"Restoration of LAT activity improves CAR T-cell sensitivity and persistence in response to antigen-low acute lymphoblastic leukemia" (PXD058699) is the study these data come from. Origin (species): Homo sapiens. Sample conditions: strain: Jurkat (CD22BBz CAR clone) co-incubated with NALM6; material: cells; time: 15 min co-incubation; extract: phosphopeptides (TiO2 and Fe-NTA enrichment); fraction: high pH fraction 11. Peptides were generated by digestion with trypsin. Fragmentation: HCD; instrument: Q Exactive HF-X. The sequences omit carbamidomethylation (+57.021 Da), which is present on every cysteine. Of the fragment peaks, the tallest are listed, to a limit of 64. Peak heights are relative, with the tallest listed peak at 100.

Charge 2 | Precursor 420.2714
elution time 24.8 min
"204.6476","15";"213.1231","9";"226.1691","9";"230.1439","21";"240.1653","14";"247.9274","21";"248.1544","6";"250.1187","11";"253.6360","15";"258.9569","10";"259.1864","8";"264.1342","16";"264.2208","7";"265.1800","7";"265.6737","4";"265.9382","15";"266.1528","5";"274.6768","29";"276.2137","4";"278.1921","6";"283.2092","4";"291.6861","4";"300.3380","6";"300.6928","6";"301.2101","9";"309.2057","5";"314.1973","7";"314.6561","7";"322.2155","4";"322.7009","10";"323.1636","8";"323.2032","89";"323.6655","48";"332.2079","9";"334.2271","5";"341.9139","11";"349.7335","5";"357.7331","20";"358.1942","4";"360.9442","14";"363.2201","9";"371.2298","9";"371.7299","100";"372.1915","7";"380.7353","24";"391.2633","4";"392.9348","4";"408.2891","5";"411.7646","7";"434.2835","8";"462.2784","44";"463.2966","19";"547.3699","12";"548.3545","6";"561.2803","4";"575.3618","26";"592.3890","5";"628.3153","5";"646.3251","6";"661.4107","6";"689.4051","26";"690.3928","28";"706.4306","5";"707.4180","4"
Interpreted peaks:
ion	m/z
y2 +NK(+4.03)	265.18
b2 +LR(+6.02)	276.21
b4 +GE	462.28
b5 +I	575.36
b6 +N	689.41
y2-NH3	248.15
b2-NH3	259.19
a4	434.28
a5	547.37
a6	661.41
Candidates, best first:
1. LR(+6.02)GEINK(+4.03)	uncertain
Measured neutral mass: 838.528 Da